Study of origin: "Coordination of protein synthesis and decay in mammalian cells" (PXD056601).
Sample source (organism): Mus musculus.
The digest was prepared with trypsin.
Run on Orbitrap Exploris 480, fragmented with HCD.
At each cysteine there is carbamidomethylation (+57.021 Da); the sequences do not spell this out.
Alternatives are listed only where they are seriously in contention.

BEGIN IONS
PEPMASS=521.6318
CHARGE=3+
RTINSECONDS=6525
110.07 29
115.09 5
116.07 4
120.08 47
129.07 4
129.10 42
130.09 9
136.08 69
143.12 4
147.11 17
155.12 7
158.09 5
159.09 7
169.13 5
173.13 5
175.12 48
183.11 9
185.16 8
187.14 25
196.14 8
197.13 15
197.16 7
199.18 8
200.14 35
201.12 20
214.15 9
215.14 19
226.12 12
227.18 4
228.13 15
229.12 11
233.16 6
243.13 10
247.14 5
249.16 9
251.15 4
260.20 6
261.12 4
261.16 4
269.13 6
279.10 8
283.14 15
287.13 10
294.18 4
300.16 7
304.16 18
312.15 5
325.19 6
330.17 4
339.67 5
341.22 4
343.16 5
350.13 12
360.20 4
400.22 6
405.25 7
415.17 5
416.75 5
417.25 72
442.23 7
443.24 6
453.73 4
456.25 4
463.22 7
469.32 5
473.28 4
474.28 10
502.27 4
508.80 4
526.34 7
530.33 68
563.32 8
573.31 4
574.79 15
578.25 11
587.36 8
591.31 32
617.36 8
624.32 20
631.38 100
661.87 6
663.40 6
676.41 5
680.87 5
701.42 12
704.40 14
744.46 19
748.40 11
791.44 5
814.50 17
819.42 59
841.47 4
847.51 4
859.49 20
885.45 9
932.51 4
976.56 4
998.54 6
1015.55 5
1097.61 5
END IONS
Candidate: KIYDALDITLIER (confidence 99%)
Chemical formula: C71H119N17O22; Theoretical neutral mass: 1561.8716 Da; Precursor error: +1.3 ppm; Backbone bonds with an ion: 9 of 12; Organism: Mus musculus; Residues whose order the peaks leave open: K1-Y3, D4-A5
Ions assigned: 175.12 (y1), 304.16 (y2), 417.25 (y3), 530.33 (y4), 631.38 (y5), 744.46 (y6), 859.49 (y7), 405.25 (b3), 591.31 (b5), 704.40 (b6), 819.42 (b7), 932.51 (b8), 158.09 (y1-NH3), 287.13 (y2-NH3), 400.22 (y3-NH3), 841.47 (y7-H2O), 502.27 (b4-H2O), 573.31 (b5-H2O), 1015.55 (b9-H2O), 563.32 (a5), 676.41 (a6), 791.44 (a7), 187.14 (internal-IT-CO), 197.13 (internal-IT-H2O), 199.18 (internal-LI-CO), 201.12 (internal-LD-CO), 215.14 (internal-IT), 227.18 (internal-LI), 229.12 (internal-LD), 243.13 (internal-IE), 279.10 (internal-YD), 300.16 (internal-DAL), 312.15 (internal-DIT-H2O), 330.17 (internal-DIT), 350.13 (internal-YDA), 463.22 (internal-IYDA), 136.08 (immonium Y)